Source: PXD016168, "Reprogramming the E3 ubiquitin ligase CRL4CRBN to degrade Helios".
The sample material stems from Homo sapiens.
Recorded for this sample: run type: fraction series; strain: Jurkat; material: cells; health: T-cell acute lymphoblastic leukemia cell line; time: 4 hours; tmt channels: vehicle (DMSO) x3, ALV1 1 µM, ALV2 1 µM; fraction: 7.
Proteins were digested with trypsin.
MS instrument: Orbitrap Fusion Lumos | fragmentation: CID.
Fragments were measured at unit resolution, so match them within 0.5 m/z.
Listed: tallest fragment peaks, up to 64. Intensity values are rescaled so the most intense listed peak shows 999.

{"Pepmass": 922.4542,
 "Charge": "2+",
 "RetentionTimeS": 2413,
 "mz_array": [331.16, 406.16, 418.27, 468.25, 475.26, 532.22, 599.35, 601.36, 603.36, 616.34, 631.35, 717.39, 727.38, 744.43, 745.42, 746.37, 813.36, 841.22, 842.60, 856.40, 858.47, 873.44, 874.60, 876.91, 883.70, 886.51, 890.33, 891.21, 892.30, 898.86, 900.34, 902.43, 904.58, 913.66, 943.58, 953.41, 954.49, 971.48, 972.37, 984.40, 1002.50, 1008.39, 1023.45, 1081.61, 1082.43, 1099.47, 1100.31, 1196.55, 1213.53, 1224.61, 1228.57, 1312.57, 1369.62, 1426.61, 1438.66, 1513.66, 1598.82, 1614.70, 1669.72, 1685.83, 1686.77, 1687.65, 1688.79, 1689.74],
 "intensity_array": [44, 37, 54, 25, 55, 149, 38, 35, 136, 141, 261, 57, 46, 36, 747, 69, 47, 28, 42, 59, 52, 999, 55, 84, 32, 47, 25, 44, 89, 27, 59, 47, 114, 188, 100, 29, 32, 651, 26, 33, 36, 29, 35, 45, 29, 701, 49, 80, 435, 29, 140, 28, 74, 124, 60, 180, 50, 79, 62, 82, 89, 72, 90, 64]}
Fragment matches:
| m/z | ion |
|---|---|
| 406.16 | y3 +C(cam)AR |
| 616.34 | y5 +PI |
| 873.44 | y7 +PC(cam) |
| 1002.50 | y8 +E |
| 1099.47 | y9 +P |
| 1213.53 | y10 +N |
| 1312.57 | y11 +V |
| 1369.62 | y12 +G |
| 1426.61 | y13 +G |
| 1513.66 | y14 +S |
| 331.16 | b1 +(tmt)-T |
| 418.27 | b2 +S |
| 475.26 | b3 +G |
| 532.22 | b4 +G |
| 631.35 | b5 +V |
| 745.42 | b6 +N |
| 971.48 | b8 +PE |
| 1228.57 | b10 +PC(cam) |
| 1438.66 | b12 +PI |
| 1598.82 | b13 +C(cam) |
| 1669.72 | b14 +A |
| 599.35 | y5-17 |
| 856.40 | y7-17 |
| 984.40 | y8-18 |
| 1081.61 | y9-18 |
| 1196.55 | y10-17 |
| 727.38 | b6-18 |
| 953.41 | b8-18 |
| 954.49 | b8-17 |
| 603.36 | a5 |
| 717.39 | a6 |
| 943.58 | a8 |
| 913.66 | p-18(2+) |
| 746.37 | b6 M+1 |
| 874.60 | y7 M+1 |
| 972.37 | b8 M+1 |
| 1100.31 | y9 M+1 |
Sequence: (tmt)-TSGGVNPEPC(cam)PIC(cam)AR
Estimated probability: 0.99
Chemical formula: C73[13C]4H127N22[15N]O25S2
Monoisotopic mass: 1842.8919 Da
Precursor error: +1.0 ppm
Bond coverage: 12 of 14
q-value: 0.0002
Protein match: E3 ubiquitin-protein ligase SHPRH (SHPRH, Q149N8)
Neutral mass: 1842.894 Da